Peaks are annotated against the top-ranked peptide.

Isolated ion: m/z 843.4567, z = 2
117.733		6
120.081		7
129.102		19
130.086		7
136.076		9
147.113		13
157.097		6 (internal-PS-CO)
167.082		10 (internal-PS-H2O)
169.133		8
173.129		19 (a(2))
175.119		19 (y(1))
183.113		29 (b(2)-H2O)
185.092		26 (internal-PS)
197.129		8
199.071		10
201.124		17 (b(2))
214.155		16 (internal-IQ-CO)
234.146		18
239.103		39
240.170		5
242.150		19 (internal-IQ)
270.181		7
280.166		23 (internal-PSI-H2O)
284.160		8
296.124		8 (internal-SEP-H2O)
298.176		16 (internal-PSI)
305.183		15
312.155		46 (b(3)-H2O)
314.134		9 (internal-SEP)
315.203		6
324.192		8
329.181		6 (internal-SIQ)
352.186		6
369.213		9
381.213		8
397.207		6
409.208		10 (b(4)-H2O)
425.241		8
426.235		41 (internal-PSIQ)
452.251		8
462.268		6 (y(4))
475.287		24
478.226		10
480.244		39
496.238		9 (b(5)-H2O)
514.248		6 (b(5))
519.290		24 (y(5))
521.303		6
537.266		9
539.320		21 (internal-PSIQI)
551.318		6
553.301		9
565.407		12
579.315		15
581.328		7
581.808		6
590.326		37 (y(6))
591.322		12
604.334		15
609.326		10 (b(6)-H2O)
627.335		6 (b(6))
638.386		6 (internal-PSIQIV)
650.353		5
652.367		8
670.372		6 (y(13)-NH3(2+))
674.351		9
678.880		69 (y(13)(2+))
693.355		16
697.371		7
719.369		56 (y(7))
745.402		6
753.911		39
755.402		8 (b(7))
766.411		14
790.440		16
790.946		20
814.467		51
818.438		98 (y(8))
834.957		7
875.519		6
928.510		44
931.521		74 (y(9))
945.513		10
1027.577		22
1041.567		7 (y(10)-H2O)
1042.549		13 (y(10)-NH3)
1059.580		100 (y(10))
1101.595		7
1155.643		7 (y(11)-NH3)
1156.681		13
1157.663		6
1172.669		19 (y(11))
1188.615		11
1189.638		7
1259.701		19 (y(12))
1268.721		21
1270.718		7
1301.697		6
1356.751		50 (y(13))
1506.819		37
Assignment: ISEPSIQIVEAGSTVR
Estimated confidence: 0.99
Competing matches: none
PTMs: none
Chemical formula: C72H124N20O26
Calculated monoisotopic mass: 1684.8996 Da
Mass error: -0.4 ppm
Matched intensity: 55%
Residues the ladder does not order: I1-S2, S13-V15

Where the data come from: The protease used was trypsin. Run on Q Exactive HF.